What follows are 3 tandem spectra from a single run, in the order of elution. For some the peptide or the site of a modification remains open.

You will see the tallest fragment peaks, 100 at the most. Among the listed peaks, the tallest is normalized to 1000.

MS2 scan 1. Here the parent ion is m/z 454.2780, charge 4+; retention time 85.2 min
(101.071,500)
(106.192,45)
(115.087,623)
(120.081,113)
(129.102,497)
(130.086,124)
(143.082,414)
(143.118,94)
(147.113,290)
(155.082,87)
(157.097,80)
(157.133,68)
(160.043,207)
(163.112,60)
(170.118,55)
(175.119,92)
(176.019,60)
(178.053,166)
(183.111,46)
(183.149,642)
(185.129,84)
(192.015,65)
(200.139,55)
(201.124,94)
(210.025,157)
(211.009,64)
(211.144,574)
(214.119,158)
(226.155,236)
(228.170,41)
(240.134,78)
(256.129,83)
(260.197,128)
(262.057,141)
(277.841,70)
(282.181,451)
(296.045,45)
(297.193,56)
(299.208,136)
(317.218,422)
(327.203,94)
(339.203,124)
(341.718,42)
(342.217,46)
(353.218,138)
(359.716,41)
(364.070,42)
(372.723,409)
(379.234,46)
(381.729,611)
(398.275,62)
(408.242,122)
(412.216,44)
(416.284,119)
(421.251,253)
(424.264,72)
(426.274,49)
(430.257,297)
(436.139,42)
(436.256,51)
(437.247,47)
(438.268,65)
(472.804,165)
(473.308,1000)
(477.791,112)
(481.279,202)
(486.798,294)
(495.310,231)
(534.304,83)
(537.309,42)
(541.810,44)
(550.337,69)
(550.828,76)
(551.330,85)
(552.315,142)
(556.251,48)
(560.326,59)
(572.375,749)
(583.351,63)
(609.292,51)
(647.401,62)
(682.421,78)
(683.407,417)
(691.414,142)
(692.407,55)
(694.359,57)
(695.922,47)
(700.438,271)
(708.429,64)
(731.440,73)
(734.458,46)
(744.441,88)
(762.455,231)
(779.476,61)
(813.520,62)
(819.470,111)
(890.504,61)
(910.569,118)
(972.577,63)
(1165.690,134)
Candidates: no reliable match

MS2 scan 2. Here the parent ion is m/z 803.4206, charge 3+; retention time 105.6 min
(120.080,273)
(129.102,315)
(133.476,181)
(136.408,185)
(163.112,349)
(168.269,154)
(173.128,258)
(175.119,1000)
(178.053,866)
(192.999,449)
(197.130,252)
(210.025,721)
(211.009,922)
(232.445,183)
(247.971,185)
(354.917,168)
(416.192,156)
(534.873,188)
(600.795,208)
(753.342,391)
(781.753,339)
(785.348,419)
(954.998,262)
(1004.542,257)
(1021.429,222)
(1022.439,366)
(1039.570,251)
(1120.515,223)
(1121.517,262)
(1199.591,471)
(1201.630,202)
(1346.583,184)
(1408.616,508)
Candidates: none found

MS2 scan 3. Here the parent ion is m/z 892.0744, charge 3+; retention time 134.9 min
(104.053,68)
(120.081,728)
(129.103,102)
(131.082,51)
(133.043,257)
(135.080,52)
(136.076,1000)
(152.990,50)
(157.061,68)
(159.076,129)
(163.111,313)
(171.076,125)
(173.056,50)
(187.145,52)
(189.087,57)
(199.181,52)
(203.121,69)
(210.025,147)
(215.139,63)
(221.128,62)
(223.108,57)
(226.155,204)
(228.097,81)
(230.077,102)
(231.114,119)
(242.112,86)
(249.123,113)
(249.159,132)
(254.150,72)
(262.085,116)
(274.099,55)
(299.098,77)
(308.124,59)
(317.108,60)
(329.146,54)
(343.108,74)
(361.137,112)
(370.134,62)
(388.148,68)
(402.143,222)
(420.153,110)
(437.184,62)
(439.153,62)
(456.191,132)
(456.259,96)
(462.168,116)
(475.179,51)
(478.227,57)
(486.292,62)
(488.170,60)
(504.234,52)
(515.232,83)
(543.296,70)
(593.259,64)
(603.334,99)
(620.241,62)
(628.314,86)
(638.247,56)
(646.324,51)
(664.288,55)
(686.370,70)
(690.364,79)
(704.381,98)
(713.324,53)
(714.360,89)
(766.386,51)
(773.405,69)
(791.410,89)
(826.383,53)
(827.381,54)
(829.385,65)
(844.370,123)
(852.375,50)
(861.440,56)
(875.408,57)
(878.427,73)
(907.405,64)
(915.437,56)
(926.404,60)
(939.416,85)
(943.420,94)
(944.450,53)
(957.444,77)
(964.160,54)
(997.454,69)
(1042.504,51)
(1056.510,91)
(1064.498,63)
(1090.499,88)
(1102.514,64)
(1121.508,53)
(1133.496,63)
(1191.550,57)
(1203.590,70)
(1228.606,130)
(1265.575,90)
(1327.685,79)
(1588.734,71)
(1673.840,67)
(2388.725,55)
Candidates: none found

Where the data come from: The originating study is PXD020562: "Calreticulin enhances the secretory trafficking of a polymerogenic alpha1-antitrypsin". Organism: Homo sapiens. Digested with trypsin. Fragmentation was carried out by HCD.